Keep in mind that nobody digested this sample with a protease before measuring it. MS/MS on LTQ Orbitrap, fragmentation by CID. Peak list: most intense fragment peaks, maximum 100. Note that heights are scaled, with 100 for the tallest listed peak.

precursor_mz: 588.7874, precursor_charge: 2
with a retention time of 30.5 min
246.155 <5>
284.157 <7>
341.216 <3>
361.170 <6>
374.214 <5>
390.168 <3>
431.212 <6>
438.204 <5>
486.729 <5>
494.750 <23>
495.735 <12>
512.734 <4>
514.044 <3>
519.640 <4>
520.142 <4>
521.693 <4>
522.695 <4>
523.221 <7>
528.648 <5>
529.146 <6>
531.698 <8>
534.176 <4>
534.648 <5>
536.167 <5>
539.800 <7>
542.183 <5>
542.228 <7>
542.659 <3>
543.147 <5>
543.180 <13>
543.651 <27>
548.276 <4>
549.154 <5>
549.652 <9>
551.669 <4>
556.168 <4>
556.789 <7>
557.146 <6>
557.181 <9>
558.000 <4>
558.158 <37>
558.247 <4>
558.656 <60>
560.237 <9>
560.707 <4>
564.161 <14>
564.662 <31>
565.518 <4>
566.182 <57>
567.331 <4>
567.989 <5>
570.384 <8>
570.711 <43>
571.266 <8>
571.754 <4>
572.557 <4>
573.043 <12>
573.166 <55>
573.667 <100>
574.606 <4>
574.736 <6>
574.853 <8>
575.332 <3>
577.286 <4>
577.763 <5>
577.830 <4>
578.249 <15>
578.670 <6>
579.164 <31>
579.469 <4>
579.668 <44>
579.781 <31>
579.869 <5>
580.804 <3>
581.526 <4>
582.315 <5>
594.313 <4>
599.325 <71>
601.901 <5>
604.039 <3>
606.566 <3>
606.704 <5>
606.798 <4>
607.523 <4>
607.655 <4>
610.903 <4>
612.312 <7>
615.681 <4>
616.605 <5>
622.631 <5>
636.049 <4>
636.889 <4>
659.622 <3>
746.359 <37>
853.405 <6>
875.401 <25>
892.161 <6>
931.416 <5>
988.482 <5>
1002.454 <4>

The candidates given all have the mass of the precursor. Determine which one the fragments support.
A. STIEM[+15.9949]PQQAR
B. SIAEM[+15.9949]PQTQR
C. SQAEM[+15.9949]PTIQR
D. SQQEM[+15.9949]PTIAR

The answer is A. Matched b and y ions: 12 for A, 1 for B, 1 for C and 3 for D.

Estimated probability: 99%
Peak assignments: 246.155 is y(2); 284.157 is b(3)-H2O; 374.214 is y(3); 390.168 is IEM[+15.9949] internal; 431.212 is b(4); 438.204 is y(7)++; 494.750 is y(8)++; 556.789 is precursor-CH4SO++; 560.237 is b(5)-H2O; 578.249 is b(5); 579.781 is precursor-H2O++; 599.325 is y(5); 746.359 is y(6); 875.401 is y(7); 931.416 is b(8); 988.482 is y(8); 1002.454 is b(9)